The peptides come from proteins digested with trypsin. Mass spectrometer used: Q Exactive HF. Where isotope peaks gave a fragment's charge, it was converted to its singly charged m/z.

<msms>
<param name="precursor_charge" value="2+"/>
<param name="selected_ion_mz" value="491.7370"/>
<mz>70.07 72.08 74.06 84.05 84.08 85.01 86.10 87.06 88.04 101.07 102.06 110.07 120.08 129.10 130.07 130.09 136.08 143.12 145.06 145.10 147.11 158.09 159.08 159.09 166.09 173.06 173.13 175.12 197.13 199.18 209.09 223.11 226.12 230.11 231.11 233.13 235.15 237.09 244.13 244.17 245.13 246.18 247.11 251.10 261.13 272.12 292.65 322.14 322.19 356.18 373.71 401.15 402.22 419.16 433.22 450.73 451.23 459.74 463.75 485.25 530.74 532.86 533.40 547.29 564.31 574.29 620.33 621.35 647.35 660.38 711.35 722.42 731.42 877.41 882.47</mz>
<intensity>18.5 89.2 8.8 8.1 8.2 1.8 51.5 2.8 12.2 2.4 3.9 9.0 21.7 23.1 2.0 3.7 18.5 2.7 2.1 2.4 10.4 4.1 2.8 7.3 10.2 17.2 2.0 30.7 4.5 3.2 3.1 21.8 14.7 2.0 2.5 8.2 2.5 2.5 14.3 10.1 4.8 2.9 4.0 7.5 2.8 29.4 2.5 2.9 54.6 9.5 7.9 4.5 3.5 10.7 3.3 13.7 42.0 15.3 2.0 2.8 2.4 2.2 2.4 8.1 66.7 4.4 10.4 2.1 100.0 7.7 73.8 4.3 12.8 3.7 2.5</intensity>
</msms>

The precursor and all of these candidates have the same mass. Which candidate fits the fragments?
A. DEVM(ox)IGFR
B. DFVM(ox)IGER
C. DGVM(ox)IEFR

C, namely DGVM(ox)IEFR. Looking at matched b and y ions, we get 2 for A, 1 for B and 9 for C.

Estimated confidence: 99%
Ion assignments: 175.12 y1; 322.19 y2; 451.23 y3; 564.31 y4; 711.35 y5; 356.18 y5++; 173.06 b2; 272.12 b3; 419.16 b4; 158.09 y1-NH3; 433.22 y3-H2O; 647.35 y5-CH4SO; 401.15 b4-H2O; 88.04 a1; 145.06 a2; 244.13 a3; 459.74 parent-CH4SO++; 233.13 internal-M(ox)I-CO; 247.11 internal-VM(ox); 261.13 internal-M(ox)I; 72.08 imm V; 84.05 imm E-H2O; 86.10 imm L/I; 102.06 imm E; 120.08 imm F